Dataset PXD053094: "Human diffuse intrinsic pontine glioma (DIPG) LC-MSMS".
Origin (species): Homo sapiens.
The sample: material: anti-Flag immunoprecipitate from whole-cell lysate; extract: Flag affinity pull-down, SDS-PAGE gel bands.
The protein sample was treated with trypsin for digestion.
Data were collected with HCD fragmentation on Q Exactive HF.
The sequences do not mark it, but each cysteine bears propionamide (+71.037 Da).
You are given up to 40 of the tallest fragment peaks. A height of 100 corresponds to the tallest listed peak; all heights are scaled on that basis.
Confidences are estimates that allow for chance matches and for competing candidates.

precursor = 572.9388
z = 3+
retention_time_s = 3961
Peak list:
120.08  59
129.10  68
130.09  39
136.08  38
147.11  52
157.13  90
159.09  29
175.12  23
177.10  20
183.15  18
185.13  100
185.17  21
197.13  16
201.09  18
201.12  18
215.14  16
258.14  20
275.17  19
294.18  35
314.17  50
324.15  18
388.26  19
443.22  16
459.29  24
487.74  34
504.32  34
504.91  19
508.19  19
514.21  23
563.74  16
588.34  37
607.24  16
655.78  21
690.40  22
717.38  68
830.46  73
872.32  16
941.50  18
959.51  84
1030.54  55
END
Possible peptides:
  GFHCESSAHWPIFK [0.90]
Monoisotopic mass: 1715.7878 Da; Mass error: +3.9 ppm; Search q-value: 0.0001; Protein match: Eukaryotic translation initiation factor 3 subunit B (EIF3B, P55884); Position in protein: 417-430; Species: Homo sapiens
Peaks accounted for:
m/z 147.11: y(1)+ +K
m/z 294.18: y(2)+ +F
m/z 504.32: y(4)+ +PI
m/z 690.40: y(5)+ +W
m/z 504.91: y(12)+++
m/z 514.21: b(9)++
m/z 607.24: b(10)++ +W
m/z 655.78: b(11)++ +P
m/z 129.10: y(1)-H2O+
m/z 130.09: y(1)-NH3+
m/z 324.15: b(3)-H2O+
m/z 177.10: a(2)+
m/z 120.08: imm(F)
m/z 159.09: imm(W)